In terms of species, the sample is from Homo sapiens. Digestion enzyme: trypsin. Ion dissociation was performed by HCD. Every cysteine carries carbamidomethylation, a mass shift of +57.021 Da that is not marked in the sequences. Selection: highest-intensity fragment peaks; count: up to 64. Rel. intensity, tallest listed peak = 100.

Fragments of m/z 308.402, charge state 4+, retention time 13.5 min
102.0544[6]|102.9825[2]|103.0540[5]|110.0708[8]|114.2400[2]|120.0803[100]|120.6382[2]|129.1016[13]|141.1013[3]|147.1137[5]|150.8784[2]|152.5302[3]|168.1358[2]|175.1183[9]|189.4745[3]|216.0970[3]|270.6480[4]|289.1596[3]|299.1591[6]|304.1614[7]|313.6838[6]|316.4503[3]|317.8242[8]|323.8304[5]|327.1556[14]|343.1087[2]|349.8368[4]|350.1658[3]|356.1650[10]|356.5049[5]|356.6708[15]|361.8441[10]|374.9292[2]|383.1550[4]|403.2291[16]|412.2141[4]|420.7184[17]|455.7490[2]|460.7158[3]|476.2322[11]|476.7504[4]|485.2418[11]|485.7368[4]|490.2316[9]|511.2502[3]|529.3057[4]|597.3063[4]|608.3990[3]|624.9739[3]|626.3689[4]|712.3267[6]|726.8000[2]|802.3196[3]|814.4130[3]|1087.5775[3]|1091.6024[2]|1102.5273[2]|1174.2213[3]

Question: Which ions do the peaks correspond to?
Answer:
ion	m/z
y1	175.1183
y2	304.1614
y3	403.2291
y4++	270.6480
y5	597.3063
y5++	299.1591
y6	712.3267
y6++	356.6708
y7++	420.7184
y8++	485.2418
y8+++	323.8304
y9+++	361.8441
y8-H2O++	476.2322
E immonium	102.0544
H immonium	110.0708
F immonium	120.0803

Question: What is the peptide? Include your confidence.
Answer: FNEKDGHVER [99%]

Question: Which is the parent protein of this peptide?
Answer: ADP-ribose pyrophosphatase, mitochondrial (NUDT9, Q9BW91), residues 124 to 133.

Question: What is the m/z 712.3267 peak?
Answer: The ion at m/z 712.3267 is y6, corresponding to the last 6 residues (DGHVER), charge 1+.

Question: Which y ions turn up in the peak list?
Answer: y1, y2, y3, y4, y5, y6, y7, y8 and y9.

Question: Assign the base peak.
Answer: m/z 120.0803 is F immonium: the immonium ion of phenylalanine.